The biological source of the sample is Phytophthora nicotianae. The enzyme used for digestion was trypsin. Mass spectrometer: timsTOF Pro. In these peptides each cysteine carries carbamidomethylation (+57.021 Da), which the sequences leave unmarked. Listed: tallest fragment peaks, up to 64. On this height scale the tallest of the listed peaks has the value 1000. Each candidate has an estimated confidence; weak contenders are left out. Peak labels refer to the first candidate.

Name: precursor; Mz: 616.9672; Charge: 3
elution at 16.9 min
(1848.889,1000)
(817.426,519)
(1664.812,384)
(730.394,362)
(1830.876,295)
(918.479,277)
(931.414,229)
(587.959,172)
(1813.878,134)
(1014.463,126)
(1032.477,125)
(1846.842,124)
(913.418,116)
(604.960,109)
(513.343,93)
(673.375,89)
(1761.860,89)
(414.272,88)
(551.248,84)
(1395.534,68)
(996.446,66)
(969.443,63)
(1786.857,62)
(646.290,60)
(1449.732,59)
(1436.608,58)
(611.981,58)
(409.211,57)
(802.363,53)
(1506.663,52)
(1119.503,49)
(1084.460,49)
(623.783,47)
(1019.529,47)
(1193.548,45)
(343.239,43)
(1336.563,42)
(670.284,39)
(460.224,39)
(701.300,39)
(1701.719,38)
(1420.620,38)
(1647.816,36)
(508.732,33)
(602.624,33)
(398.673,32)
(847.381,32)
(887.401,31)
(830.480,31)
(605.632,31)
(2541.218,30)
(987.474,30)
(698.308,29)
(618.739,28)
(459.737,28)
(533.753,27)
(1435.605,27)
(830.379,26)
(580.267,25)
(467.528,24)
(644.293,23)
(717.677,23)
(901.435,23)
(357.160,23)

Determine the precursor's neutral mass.
It is 1847.880 Da, since (m/z − 1.00728) × 3 gives that value.

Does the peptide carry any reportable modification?
No modification to report.

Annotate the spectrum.
y3 at 343.239, y8²⁺ at 409.211, y4 at 414.272, y9²⁺ at 459.737, y5 at 513.343, b10-H2O²⁺ at 551.248, y16³⁺ at 587.959, b6 at 644.293, y6 at 673.375, y7 at 730.394, b15²⁺ at 802.363, y8 at 817.426, b7 at 830.379, y9-NH3 at 901.435, b8-H2O at 913.418, y9 at 918.479, b8 at 931.414, b9-H2O at 1014.463, y10 at 1019.529, b9 at 1032.477, b10 at 1119.503, b12 at 1336.563, b13 at 1435.605, b14 at 1506.663, y15 at 1664.812, y16 at 1761.860, precursor at 1848.889

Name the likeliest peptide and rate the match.
SPTDKDWTTSGCVAPVK (prob. 99%)